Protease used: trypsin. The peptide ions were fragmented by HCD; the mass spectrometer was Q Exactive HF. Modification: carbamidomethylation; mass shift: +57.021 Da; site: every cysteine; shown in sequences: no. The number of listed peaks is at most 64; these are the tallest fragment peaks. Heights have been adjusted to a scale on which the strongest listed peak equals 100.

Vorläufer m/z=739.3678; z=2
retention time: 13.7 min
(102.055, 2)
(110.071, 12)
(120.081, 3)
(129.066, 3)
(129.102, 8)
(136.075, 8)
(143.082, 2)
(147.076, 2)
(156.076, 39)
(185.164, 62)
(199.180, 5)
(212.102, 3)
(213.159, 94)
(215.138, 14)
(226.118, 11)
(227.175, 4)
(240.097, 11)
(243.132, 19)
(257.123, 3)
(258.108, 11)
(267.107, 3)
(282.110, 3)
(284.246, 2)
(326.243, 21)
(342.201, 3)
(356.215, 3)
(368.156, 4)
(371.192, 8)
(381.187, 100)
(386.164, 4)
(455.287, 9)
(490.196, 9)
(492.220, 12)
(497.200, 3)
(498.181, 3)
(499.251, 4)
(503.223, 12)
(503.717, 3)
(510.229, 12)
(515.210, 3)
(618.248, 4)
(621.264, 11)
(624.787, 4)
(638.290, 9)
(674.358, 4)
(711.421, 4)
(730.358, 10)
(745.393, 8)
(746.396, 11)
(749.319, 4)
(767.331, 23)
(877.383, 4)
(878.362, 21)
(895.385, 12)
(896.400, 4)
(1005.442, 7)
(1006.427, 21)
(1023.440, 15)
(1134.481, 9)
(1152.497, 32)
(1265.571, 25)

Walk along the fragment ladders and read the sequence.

Charge 2+ and m/z 739.3678 put the neutral mass of the precursor at 1476.721 Da.

Beginning at water plus a proton (19.018), read the y ions from the C-terminus:
y1 156.076: +137.058 = H
y3 381.187: +225.111 = possibly P + Q
y4 510.229: +129.042 = E
y5 638.290: +128.061 = Q
y6 767.331: +129.041 = E
y7 895.385: +128.054 = Q
y8 1023.440: +128.055 = Q
y9 1152.497: +129.057 = E
y10 1265.571: +113.074 = L/I
Last y ion to whole peptide (MH+): 212.16 = possibly L/I + V

b series, reading in from the N-terminus, initial value a proton (1.007):
b2 213.159: +212.152 = possibly L/I + V
b3 326.243: +113.084 = L/I
b4 455.287: +129.044 = E

That gives (212.152 Da)LEQQEQE(225.111 Da)H; these steps do not settle the rest. Mass does not tell L from I, so L stands for either.

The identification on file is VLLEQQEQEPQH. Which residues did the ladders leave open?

212.152 = VL (calculated 212.152)
225.111 = PQ (calculated 225.111)
The whole peptide comes to 1476.721 Da, against 1476.721 measured.

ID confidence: 0.99
Explained peaks:
Imm-E: 102.055
Imm-H: 110.071
y1: 156.076
a2: 185.164
int. LL-CO: 199.180
b2: 213.159
int. LE-CO: 215.138
int. PQ: 226.118
int. LL: 227.175
int. EQ-H2O: 240.097
int. LE: 243.132
int. QQ: 257.123
int. EQ: 258.108
y2-NH3: 267.107
b3: 326.243
int. LLE: 356.215
int. EQQ-H2O: 368.156
int. LEQ: 371.192
y3: 381.187
int. EQQ: 386.164
b4: 455.287
y4-H2O: 492.220
int. LEQQ: 499.251
y8-H2O 2+: 503.223
y8-NH3 2+: 503.717
y4: 510.229
int. EQQE: 515.210
y5-NH3: 621.264
y5: 638.290
precursor-H2O 2+: 730.358
y6-H2O: 749.319
y6: 767.331
y7-H2O: 877.383
y7-NH3: 878.362
y7: 895.385
y8-H2O: 1005.442
y8-NH3: 1006.427
y8: 1023.440
y9-H2O: 1134.481
y9: 1152.497
y10: 1265.571